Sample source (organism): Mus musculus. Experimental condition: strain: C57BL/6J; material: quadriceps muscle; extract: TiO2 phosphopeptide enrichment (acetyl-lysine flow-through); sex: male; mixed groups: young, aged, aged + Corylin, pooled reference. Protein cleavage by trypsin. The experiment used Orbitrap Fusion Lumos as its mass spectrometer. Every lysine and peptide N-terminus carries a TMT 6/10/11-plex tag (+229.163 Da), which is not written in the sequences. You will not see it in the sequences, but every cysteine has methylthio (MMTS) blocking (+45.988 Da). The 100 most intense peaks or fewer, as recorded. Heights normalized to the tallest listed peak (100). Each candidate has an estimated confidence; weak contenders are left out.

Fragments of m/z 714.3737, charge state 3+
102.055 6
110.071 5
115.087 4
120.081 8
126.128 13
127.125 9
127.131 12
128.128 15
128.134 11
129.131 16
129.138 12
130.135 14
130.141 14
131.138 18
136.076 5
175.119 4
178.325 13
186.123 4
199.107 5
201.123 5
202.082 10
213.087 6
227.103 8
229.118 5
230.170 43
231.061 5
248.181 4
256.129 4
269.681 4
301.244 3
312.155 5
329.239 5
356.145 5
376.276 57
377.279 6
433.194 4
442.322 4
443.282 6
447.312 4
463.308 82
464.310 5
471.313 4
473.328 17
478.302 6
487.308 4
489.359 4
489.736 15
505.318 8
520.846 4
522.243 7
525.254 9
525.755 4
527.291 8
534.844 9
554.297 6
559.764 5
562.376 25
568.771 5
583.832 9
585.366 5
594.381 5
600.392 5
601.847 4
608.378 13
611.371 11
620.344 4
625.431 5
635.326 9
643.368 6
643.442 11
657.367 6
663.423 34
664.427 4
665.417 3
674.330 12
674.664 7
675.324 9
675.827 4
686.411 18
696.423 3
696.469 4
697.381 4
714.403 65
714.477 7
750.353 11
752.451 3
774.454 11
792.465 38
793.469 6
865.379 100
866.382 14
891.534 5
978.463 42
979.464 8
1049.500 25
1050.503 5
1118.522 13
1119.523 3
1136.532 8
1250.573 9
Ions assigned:
  102.055 imm E
  126.128 reporter ion
  127.125 reporter ion
  127.131 reporter ion
  128.128 reporter ion
  128.134 reporter ion
  129.131 reporter ion
  129.138 reporter ion
  130.135 reporter ion
  130.141 reporter ion
  131.138 reporter ion
  201.123 int(TV)
  202.082 int(SN)
  229.118 int(ID)
  230.170 whole tag
  231.061 int(DD)
  376.276 y1
  377.279 y1 isotope
  463.308 y2
  464.310 y2 isotope
  522.243 b2
  562.376 y3
  635.326 b3
  663.423 y4
  664.427 y4 isotope
  750.353 b4
  774.454 y5-H2O
  792.465 y5
  793.469 y5 isotope
  865.379 b5
  866.382 b5 isotope
  891.534 y6
  978.463 b6
  979.464 b6 isotope
  1049.500 b7
  1050.503 b7 isotope
  1118.522 b8-H2O
  1119.523 b8-H2O isotope
  1136.532 b8
  1250.573 b9
Match: M(diox)EIDDLASNVETVSK, very likely, 90%
Modified residues: dioxidation on M1
Formula: C84[13C]8H155N19[15N]2O34S
Monoisotopic mass: 2140.0975 Da
Explained intensity: 63%
Bond coverage: 13 of 14
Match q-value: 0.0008
Protein's organism: Mus musculus
Order not shown by the fragments: M1-E2